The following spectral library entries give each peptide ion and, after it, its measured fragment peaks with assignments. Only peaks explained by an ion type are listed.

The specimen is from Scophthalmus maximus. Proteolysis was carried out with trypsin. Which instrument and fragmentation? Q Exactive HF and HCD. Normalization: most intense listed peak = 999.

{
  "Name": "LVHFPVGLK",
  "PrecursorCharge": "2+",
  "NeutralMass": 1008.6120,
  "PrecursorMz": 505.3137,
  "peaks": [[110.071,290,"imm. H"],[120.081,129,"imm. F"],[129.102,204,"y1-H2O"],[130.087,103,"y1-NH3"],[147.113,217,"y1"],[185.165,280,"a2"],[213.160,69,"b2"],[237.133,45,"internal VH"],[242.187,23,"y2-H2O"],[254.151,15,"internal PVG"],[257.139,82,"internal HF-CO"],[260.198,40,"y2"],[285.135,140,"internal HF"],[317.217,75,"y3"],[332.209,27,"b3-H2O"],[350.219,220,"b3"],[367.235,32,"internal PVGL"],[384.204,24,"internal VHF"],[399.237,999,"y7++"],[448.771,132,"y8++"],[469.293,26,"a4"],[497.286,67,"b4"],[513.340,383,"y5"],[660.408,385,"y6"],[750.432,77,"b7"],[797.466,295,"y7"],[835.522,15,"a8"],[863.515,34,"b8"],[896.539,15,"y8"]]
}
Match probability: 99%

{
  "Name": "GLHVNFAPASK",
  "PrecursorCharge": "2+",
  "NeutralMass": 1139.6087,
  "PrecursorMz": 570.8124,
  "peaks": [[110.071,878,"imm. H"],[120.081,210,"imm. F"],[129.102,554,"y1-H2O"],[130.086,197,"y1-NH3"],[143.118,193,"a2"],[147.113,362,"y1"],[209.140,130,"internal HV-CO"],[216.134,103,"y2-H2O"],[234.145,358,"y2"],[237.135,163,"internal HV"],[290.161,285,"b3-H2O"],[308.172,930,"b3"],[402.235,775,"y4"],[407.241,198,"b4"],[473.273,161,"y5"],[485.759,999,"y9++"],[562.303,158,"precursor-NH3++"],[620.340,163,"y6"],[668.352,163,"b6"],[734.383,724,"y7"],[739.388,410,"b7"],[833.452,683,"y8"],[907.481,134,"b9"]]
}
Match probability: 99%

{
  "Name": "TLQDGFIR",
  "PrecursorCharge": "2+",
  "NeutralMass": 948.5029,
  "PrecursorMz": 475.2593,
  "peaks": [[120.081,74,"imm. F"],[175.119,106,"y1"],[187.144,999,"a2"],[215.139,162,"b2"],[242.151,27,"internal LQ"],[244.094,22,"internal QD"],[288.203,60,"y2"],[343.199,12,"b3"],[359.187,160,"y6-H2O++"],[368.193,18,"y6++"],[416.219,11,"y7-NH3++"],[424.735,12,"y7++"],[435.270,20,"y3"],[466.749,11,"precursor-NH3++"],[492.293,256,"y4"],[607.319,313,"y5"],[717.365,57,"y6-H2O"],[718.354,161,"y6-NH3"],[735.379,922,"y6"],[831.431,11,"y7-NH3"],[848.463,42,"y7"]]
}
Match probability: 99%